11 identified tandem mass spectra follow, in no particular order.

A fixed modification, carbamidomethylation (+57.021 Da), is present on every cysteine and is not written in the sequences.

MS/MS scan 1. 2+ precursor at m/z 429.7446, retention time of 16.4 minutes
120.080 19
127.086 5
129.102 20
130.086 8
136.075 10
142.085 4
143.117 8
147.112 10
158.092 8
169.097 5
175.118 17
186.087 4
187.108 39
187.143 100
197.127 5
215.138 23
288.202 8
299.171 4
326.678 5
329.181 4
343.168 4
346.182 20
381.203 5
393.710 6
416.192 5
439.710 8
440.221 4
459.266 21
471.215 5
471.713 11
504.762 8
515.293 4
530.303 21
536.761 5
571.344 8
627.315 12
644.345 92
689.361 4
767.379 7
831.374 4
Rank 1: TLNAIGNR (confidence 99%)
Molecular formula: C35H63N13O12
Source protein: E3 ubiquitin-protein ligase UBR5 (ubr-5, G5EDT9)
Peaks accounted for:
120.080 19 unknown
127.086 5 unknown
129.102 20 unknown
130.086 8 unknown
136.075 10 unknown
142.085 4 unknown
143.117 8 unknown
147.112 10 unknown
158.092 8 y1-NH3
169.097 5 unknown
175.118 17 y1
186.087 4 int NA
187.108 39 unknown
187.143 100 a2
197.127 5 b2-H2O
215.138 23 b2
288.202 8 unknown
299.171 4 int LNA
326.678 5 unknown
329.181 4 b3
343.168 4 unknown
346.182 20 y3
381.203 5 unknown
393.710 6 unknown
416.192 5 unknown
439.710 8 unknown
440.221 4 unknown
459.266 21 y4
471.215 5 unknown
471.713 11 unknown
504.762 8 unknown
515.293 4 unknown
530.303 21 y5
536.761 5 unknown
571.344 8 unknown
627.315 12 y6-NH3
644.345 92 y6
689.361 4 unknown
767.379 7 unknown
831.374 4 unknown

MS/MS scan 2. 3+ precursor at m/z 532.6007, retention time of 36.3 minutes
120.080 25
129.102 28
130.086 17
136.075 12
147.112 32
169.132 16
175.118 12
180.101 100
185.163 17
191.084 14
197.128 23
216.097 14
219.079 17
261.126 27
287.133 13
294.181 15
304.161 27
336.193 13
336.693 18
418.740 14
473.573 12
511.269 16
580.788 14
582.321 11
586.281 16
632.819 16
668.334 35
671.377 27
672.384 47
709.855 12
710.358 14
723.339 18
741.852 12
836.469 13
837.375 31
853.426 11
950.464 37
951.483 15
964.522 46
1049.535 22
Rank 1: LM[Oxidation]ASQVLNHEYFK (confidence 99%)
Molecular formula: C72H110N18O21S
Source protein: Protein kinase domain-containing protein (CELE_F52B5.2, Q20643)
Peaks accounted for:
120.080 25 imm(F)
129.102 28 y1-H2O
130.086 17 y1-NH3
136.075 12 imm(Y)
147.112 32 y1
169.132 16 unknown
175.118 12 unknown
180.101 100 unknown
185.163 17 unknown
191.084 14 unknown
197.128 23 b2-CH4SO
216.097 14 unknown
219.079 17 unknown
261.126 27 b2
287.133 13 int ASQ
294.181 15 y2
304.161 27 unknown
336.193 13 unknown
336.693 18 unknown
418.740 14 unknown
473.573 12 unknown
511.269 16 prec-CH4SO^3
580.788 14 y9-NH3^2
582.321 11 b6-CH4SO
586.281 16 y4
632.819 16 y10^2
668.334 35 y11^2
671.377 27 unknown
672.384 47 unknown
709.855 12 y12-CH4SO^2
710.358 14 y12-CH4SO^2 M+1
723.339 18 y5
741.852 12 y12^2
836.469 13 unknown
837.375 31 y6
853.426 11 unknown
950.464 37 y7
951.483 15 unknown
964.522 46 unknown
1049.535 22 y8

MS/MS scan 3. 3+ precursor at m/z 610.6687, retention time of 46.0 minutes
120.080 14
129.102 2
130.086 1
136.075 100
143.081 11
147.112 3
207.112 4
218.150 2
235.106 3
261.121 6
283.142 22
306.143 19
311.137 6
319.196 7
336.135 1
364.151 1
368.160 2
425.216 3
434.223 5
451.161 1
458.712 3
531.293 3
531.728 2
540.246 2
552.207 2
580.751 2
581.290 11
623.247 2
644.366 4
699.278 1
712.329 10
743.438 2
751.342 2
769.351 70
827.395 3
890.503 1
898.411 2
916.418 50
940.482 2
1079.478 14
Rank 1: RVEEAGGQLFVIGGELR (confidence 90%)
Molecular formula: C80H132N24O25
Source protein: Protein phosphatase fem-2 (fem-2, P49594)
Peaks accounted for:
120.080 14 b2-NH3^2
129.102 2 unknown
130.086 1 unknown
136.075 100 unknown
143.081 11 unknown
147.112 3 unknown
207.112 4 unknown
218.150 2 unknown
235.106 3 unknown
261.121 6 unknown
283.142 22 unknown
306.143 19 unknown
311.137 6 unknown
319.196 7 unknown
336.135 1 unknown
364.151 1 unknown
368.160 2 unknown
425.216 3 unknown
434.223 5 unknown
451.161 1 unknown
458.712 3 unknown
531.293 3 y5
531.728 2 unknown
540.246 2 unknown
552.207 2 unknown
580.751 2 unknown
581.290 11 unknown
623.247 2 unknown
644.366 4 y6
699.278 1 unknown
712.329 10 unknown
743.438 2 y7
751.342 2 unknown
769.351 70 unknown
827.395 3 b8
890.503 1 y8
898.411 2 unknown
916.418 50 unknown
940.482 2 b9
1079.478 14 unknown

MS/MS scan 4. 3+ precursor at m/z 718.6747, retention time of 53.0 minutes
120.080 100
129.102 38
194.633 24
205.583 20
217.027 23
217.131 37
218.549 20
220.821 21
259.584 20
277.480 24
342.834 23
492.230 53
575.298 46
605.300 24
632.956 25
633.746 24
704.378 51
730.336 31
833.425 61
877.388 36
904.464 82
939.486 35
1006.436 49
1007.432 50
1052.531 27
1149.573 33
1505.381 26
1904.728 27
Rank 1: LKDEEDFEPFAEVLSEEK (confidence 90%)
Molecular formula: C96H144N20O36
Source protein: ATP-dependent DNA helicase II subunit 2 (cku-80, Q21829)
Peaks accounted for:
120.080 100 imm(F)
129.102 38 y1-H2O
194.633 24 unknown
205.583 20 unknown
217.027 23 unknown
217.131 37 unknown
218.549 20 unknown
220.821 21 unknown
259.584 20 unknown
277.480 24 unknown
342.834 23 unknown
492.230 53 y4
575.298 46 unknown
605.300 24 unknown
632.956 25 unknown
633.746 24 unknown
704.378 51 y6
730.336 31 unknown
833.425 61 y7
877.388 36 b7
904.464 82 y8
939.486 35 unknown
1006.436 49 b8
1007.432 50 b8 M+1
1052.531 27 unknown
1149.573 33 unknown
1505.381 26 unknown
1904.728 27 unknown

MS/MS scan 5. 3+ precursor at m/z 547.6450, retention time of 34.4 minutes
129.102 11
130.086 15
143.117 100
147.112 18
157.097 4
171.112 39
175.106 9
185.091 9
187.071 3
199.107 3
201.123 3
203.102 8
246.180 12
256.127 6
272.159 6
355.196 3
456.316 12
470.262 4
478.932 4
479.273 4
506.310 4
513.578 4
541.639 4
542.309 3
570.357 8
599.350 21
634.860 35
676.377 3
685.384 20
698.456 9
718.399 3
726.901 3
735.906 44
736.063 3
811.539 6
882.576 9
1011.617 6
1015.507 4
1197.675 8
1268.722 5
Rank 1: AVTTAGEEALKNPLVK (confidence 99%)
Molecular formula: C72H125N19O24
Source protein: Importin N-terminal domain-containing protein (xpo-1, Q23089)
Peaks accounted for:
129.102 11 y1-H2O
130.086 15 y1-NH3
143.117 100 a2
147.112 18 y1
157.097 4 unknown
171.112 39 b2
175.106 9 int TT-CO
185.091 9 int TT-H2O
187.071 3 int GE
199.107 3 unknown
201.123 3 int VT
203.102 8 int TT
246.180 12 y2
256.127 6 unknown
272.159 6 b3
355.196 3 b4-H2O
456.316 12 y4
470.262 4 unknown
478.932 4 unknown
479.273 4 unknown
506.310 4 y9^2
513.578 4 unknown
541.639 4 prec-H2O^3
542.309 3 unknown
570.357 8 y5
599.350 21 y11^2
634.860 35 y12^2
676.377 3 y13-H2O^2
685.384 20 y13^2
698.456 9 y6
718.399 3 unknown
726.901 3 y14-H2O^2
735.906 44 y14^2
736.063 3 unknown
811.539 6 y7
882.576 9 y8
1011.617 6 y9
1015.507 4 unknown
1197.675 8 y11
1268.722 5 y12

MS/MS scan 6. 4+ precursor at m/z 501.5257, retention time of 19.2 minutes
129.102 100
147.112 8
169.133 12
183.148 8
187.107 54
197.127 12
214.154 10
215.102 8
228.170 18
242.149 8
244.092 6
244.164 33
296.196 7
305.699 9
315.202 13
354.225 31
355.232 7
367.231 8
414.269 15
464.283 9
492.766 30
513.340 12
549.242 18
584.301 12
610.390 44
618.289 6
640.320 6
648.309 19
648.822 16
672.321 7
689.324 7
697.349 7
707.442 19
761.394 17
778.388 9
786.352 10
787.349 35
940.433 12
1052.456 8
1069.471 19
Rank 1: KVPVKENEENEPPVVAPK (confidence 99%)
Molecular formula: C89H147N23O29
Source protein: Zygote defective protein 9 (zyg-9, G5EEM5)
Peaks accounted for:
129.102 100 y1-H2O
147.112 8 y1
169.133 12 unknown
183.148 8 unknown
187.107 54 unknown
197.127 12 unknown
214.154 10 unknown
215.102 8 unknown
228.170 18 b2
242.149 8 unknown
244.092 6 unknown
244.164 33 y2
296.196 7 int VPV
305.699 9 y6^2
315.202 13 y3
354.225 31 y7^2
355.232 7 unknown
367.231 8 int PVVA
414.269 15 y4
464.283 9 int PPVVA
492.766 30 unknown
513.340 12 y5
549.242 18 unknown
584.301 12 b10^2
610.390 44 y6
618.289 6 unknown
640.320 6 unknown
648.309 19 unknown
648.822 16 b11^2
672.321 7 unknown
689.324 7 unknown
697.349 7 b12^2
707.442 19 y7
761.394 17 unknown
778.388 9 unknown
786.352 10 unknown
787.349 35 unknown
940.433 12 unknown
1052.456 8 unknown
1069.471 19 unknown

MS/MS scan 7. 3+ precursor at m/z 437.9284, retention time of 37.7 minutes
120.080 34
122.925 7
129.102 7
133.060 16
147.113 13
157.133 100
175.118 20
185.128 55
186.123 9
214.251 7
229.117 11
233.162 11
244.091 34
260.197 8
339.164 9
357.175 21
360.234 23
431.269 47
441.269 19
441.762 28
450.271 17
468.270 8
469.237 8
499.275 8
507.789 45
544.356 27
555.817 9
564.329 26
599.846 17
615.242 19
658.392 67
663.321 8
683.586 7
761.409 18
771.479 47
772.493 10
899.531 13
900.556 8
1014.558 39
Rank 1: LAIDQLNLAGKR (confidence 99%)
Molecular formula: C57H102N18O17
Source protein: Probable phosphoglycerate kinase (pgk-1, P91427)
Peaks accounted for:
120.080 34 unknown
122.925 7 unknown
129.102 7 unknown
133.060 16 unknown
147.113 13 unknown
157.133 100 a2
175.118 20 y1
185.128 55 b2
186.123 9 int GK
214.251 7 unknown
229.117 11 int ID
233.162 11 unknown
244.091 34 int DQ
260.197 8 unknown
339.164 9 unknown
357.175 21 int IDQ
360.234 23 y3
431.269 47 y4
441.269 19 unknown
441.762 28 y8-NH3^2
450.271 17 y8^2
468.270 8 unknown
469.237 8 unknown
499.275 8 y9-NH3^2
507.789 45 y9^2
544.356 27 y5
555.817 9 y10-NH3^2
564.329 26 y10^2
599.846 17 y11^2
615.242 19 unknown
658.392 67 y6
663.321 8 unknown
683.586 7 unknown
761.409 18 unknown
771.479 47 y7
772.493 10 unknown
899.531 13 y8
900.556 8 unknown
1014.558 39 y9

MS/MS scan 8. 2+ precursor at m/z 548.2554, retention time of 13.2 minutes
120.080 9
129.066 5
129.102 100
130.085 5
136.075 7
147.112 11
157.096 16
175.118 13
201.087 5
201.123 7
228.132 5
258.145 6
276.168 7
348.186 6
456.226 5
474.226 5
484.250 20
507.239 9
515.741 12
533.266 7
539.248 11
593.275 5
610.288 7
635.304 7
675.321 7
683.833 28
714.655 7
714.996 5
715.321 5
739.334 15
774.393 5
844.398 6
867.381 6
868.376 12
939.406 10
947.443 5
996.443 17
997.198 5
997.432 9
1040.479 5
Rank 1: VGAEEANSYR (confidence 99%)
Molecular formula: C45H70N14O18
Source protein: Homeobox protein cut-like ceh-44 (ceh-44, Q9BL02)
Peaks accounted for:
120.080 9 unknown
129.066 5 int GA
129.102 100 a2
130.085 5 unknown
136.075 7 imm(Y)
147.112 11 unknown
157.096 16 b2
175.118 13 y1
201.087 5 int AE
201.123 7 unknown
228.132 5 b3
258.145 6 unknown
276.168 7 unknown
348.186 6 unknown
456.226 5 unknown
474.226 5 unknown
484.250 20 unknown
507.239 9 unknown
515.741 12 unknown
533.266 7 unknown
539.248 11 y4
593.275 5 y5-NH3
610.288 7 y5
635.304 7 unknown
675.321 7 unknown
683.833 28 unknown
714.655 7 unknown
714.996 5 unknown
715.321 5 unknown
739.334 15 y6
774.393 5 unknown
844.398 6 unknown
867.381 6 unknown
868.376 12 y7
939.406 10 y8
947.443 5 unknown
996.443 17 y9
997.198 5 unknown
997.432 9 unknown
1040.479 5 unknown

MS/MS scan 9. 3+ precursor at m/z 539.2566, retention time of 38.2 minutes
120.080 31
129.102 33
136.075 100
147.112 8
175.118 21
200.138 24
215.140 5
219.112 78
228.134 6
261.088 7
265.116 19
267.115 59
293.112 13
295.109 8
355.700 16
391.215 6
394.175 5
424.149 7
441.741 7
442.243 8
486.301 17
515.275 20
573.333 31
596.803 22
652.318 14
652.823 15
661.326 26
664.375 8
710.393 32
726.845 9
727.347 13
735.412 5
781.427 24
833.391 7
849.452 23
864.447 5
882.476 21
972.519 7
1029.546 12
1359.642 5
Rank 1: YMEYFTAHSPTLR (confidence 99%)
Molecular formula: C74H106N18O21S
Source protein: INTegrator complex Subunit homolog (ints-8, H2KML7)
Peaks accounted for:
120.080 31 imm(F)
129.102 33 unknown
136.075 100 imm(Y)
147.112 8 unknown
175.118 21 y1
200.138 24 unknown
215.140 5 int TL
219.112 78 unknown
228.134 6 unknown
261.088 7 int ME
265.116 19 int EY-CO
267.115 59 a2
293.112 13 int EY
295.109 8 b2
355.700 16 y6^2
391.215 6 y7^2
394.175 5 unknown
424.149 7 b3
441.741 7 y8^2
442.243 8 unknown
486.301 17 y4
515.275 20 y9^2
573.333 31 y5
596.803 22 y10^2
652.318 14 y11-H2O^2
652.823 15 y11-H2O^2 M+1
661.326 26 y11^2
664.375 8 unknown
710.393 32 y6
726.845 9 y12^2
727.347 13 y12^2 M+1
735.412 5 unknown
781.427 24 y7
833.391 7 unknown
849.452 23 unknown
864.447 5 unknown
882.476 21 y8
972.519 7 unknown
1029.546 12 y9
1359.642 5 unknown

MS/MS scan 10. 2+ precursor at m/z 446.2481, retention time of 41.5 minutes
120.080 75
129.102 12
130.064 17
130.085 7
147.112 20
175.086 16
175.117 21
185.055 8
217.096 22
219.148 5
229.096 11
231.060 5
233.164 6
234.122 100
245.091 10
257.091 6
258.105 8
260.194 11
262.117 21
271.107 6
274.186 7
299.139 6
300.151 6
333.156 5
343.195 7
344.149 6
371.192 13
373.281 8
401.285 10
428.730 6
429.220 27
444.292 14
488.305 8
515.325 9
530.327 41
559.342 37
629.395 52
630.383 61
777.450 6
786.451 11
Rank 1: NFAADLLK (confidence 99%)
Molecular formula: C41H66N10O12
Source protein: DiSHevelled related (dsh-1, A0A0K3AUI8)
Peaks accounted for:
120.080 75 imm(F)
129.102 12 y1-H2O
130.064 17 unknown
130.085 7 y1-NH3
147.112 20 y1
175.086 16 unknown
175.117 21 unknown
185.055 8 unknown
217.096 22 unknown
219.148 5 unknown
229.096 11 unknown
231.060 5 unknown
233.164 6 unknown
234.122 100 a2
245.091 10 b2-NH3
257.091 6 unknown
258.105 8 unknown
260.194 11 y2
262.117 21 b2
271.107 6 unknown
274.186 7 unknown
299.139 6 unknown
300.151 6 unknown
333.156 5 b3
343.195 7 unknown
344.149 6 unknown
371.192 13 int AADL
373.281 8 y3
401.285 10 unknown
428.730 6 unknown
429.220 27 unknown
444.292 14 unknown
488.305 8 y4
515.325 9 unknown
530.327 41 unknown
559.342 37 y5
629.395 52 unknown
630.383 61 y6
777.450 6 y7
786.451 11 unknown

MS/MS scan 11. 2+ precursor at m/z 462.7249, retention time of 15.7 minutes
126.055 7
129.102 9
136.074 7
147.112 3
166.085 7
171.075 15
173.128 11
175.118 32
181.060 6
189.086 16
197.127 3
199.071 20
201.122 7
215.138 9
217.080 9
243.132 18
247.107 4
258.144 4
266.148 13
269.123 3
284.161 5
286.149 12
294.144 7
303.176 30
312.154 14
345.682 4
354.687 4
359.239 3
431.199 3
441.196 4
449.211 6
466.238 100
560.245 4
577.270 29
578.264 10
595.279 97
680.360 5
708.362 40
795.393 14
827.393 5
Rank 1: ESLEYQR (confidence 99%)
Molecular formula: C39H61N11O15
Source protein: SWI/SNF complex subunit SMARCC2 (swsn-1, H8ESF3)
Peaks accounted for:
126.055 7 unknown
129.102 9 unknown
136.074 7 imm(Y)
147.112 3 unknown
166.085 7 unknown
171.075 15 unknown
173.128 11 int SL-CO
175.118 32 y1
181.060 6 unknown
189.086 16 a2
197.127 3 unknown
199.071 20 b2-H2O
201.122 7 int SL
215.138 9 int LE-CO
217.080 9 b2
243.132 18 int LE
247.107 4 unknown
258.144 4 unknown
266.148 13 unknown
269.123 3 unknown
284.161 5 unknown
286.149 12 y2-NH3
294.144 7 unknown
303.176 30 y2
312.154 14 b3-H2O
345.682 4 y5-H2O^2
354.687 4 y5^2
359.239 3 unknown
431.199 3 unknown
441.196 4 b4-H2O
449.211 6 y3-NH3
466.238 100 y3
560.245 4 unknown
577.270 29 y4-H2O
578.264 10 unknown
595.279 97 y4
680.360 5 unknown
708.362 40 y5
795.393 14 y6
827.393 5 unknown

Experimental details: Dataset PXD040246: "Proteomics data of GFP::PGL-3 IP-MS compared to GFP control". organism=Caenorhabditis elegans. Conditions of this sample: material: embryos; treatment: heat stress (26 °C); extract: GFP-Trap immunoprecipitation. Digest: trypsin. Which instrument and fragmentation? Orbitrap Exploris 480 and HCD.